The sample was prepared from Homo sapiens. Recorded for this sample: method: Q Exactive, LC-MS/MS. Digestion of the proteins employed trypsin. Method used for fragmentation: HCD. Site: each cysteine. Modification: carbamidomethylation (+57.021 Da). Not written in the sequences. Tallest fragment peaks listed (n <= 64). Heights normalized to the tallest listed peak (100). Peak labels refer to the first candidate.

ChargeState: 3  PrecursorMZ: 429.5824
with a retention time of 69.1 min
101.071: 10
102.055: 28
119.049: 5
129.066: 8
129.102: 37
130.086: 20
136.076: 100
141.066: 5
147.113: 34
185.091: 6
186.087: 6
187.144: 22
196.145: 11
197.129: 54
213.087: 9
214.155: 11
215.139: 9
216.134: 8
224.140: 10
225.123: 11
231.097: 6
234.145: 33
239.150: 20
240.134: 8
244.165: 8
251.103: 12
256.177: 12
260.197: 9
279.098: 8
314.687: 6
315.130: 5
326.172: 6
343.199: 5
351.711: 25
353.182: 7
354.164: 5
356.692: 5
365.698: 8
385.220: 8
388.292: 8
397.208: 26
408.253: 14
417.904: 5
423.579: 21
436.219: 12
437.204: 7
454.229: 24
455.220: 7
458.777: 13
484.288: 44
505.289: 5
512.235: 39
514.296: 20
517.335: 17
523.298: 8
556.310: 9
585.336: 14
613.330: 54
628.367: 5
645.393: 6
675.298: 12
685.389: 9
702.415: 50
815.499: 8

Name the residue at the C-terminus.
Residue: lysine (K).

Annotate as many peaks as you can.
- 147.11: y1
- 260.20: y2
- 388.29: y3
- 517.34: y4
- 645.39: y5
- 702.42: y6
- 351.71: y6^2
- 815.50: y7
- 408.25: y7^2
- 458.78: y8^2
- 523.30: y9^2
- 129.10: y1-H2O
- 130.09: y1-NH3
- 628.37: y5-NH3
- 314.69: y5-NH3^2
- 685.39: y6-NH3
- 514.30: y9-H2O^2
- 224.14: b2-H2O
- 225.12: b2-NH3
- 353.18: b3-H2O
- 354.16: b3-NH3
- 454.23: b4-H2O
- 101.07: a1
- 214.16: a2
- 343.20: a3
- 423.58: parent-H2O^3
- 315.13: int(GQE)
- 102.06: imm(E)

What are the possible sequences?
QLETLGQEKLK (high, 99%)

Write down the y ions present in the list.
y1, y2, y3, y4, y5, y6, y7, y8 and y9.

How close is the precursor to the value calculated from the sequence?
The mass error is +0.9 ppm, as the calculated m/z is 429.5820.